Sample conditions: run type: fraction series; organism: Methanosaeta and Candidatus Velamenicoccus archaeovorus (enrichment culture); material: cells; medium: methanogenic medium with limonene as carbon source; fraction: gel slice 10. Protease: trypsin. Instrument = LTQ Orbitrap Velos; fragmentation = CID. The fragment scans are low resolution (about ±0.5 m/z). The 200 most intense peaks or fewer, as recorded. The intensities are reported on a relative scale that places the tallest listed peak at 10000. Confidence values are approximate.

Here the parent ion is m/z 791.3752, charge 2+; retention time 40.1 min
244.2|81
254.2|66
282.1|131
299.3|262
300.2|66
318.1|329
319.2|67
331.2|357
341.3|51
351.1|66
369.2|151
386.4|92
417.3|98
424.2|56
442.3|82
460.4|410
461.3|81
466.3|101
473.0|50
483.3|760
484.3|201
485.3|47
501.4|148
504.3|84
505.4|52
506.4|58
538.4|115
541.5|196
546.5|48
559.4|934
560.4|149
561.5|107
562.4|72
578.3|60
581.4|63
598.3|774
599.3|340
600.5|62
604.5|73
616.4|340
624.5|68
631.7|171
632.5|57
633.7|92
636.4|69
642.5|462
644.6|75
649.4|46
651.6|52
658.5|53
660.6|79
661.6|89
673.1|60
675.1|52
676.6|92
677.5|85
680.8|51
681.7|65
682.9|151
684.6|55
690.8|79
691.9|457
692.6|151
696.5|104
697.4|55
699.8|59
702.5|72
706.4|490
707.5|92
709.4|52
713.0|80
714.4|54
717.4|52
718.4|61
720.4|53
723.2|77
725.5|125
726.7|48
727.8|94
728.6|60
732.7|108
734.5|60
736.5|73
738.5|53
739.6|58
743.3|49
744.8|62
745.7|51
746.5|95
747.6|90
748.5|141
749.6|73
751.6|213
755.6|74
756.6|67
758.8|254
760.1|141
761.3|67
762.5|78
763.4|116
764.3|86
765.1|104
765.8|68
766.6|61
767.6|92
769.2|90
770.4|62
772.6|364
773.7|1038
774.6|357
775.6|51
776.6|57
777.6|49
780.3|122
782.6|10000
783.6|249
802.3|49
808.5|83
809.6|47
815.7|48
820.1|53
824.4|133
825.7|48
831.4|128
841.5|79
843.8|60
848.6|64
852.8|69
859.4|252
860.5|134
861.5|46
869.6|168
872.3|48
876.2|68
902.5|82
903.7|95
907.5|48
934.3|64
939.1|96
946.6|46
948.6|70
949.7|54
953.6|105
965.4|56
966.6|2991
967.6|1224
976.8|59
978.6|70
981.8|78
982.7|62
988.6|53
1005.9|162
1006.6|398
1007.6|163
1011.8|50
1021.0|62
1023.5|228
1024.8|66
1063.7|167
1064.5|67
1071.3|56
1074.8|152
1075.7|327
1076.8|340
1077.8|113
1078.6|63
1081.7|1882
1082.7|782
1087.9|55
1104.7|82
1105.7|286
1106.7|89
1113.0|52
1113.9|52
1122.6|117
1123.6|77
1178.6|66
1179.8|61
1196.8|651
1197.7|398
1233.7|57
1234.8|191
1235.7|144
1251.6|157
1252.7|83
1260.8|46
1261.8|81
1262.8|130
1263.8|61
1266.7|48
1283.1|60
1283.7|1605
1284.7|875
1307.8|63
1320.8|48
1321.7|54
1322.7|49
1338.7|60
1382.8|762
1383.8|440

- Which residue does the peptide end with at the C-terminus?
  K = lysine.

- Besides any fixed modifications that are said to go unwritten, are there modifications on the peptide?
  No, nothing to report.

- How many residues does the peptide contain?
  Its length is 14 residues.

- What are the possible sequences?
  QAVSDDPYFVESPK [secure, 99%]

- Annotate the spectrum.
  299.3 (b3); 331.2 (y3); 460.4 (y4); 461.3 (y4 13C); 483.3 (b5-H2O); 559.4 (y5); 560.4 (y5 13C); 598.3 (b6-H2O); 616.4 (b6); 642.5 (y11(2+)); 691.9 (y12(2+)); 706.4 (y6); 707.5 (y6 13C); 782.6 (p-H2O(2+)); 859.4 (b8-NH3); 860.5 (b8-NH3 13C); 966.6 (y8); 967.6 (y8 13C); 1006.6 (b9-NH3); 1007.6 (b9-NH3 13C); 1023.5 (b9); 1081.7 (y9); 1082.7 (y9 13C); 1105.7 (b10-NH3); 1106.7 (b10-NH3 13C); 1196.8 (y10); 1197.7 (y10 13C); 1283.7 (y11); 1284.7 (y11 13C); 1382.8 (y12); 1383.8 (y12 13C)

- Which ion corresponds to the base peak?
  For m/z 782.6, the assignment is p-H2O(2+): the whole peptide after loss of water.

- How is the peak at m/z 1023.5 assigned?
  That's b9 at m/z 1023.5, in other words the first 9 residues (QAVSDDPYF), charge 1+.

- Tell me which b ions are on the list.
  b3, b6 and b9.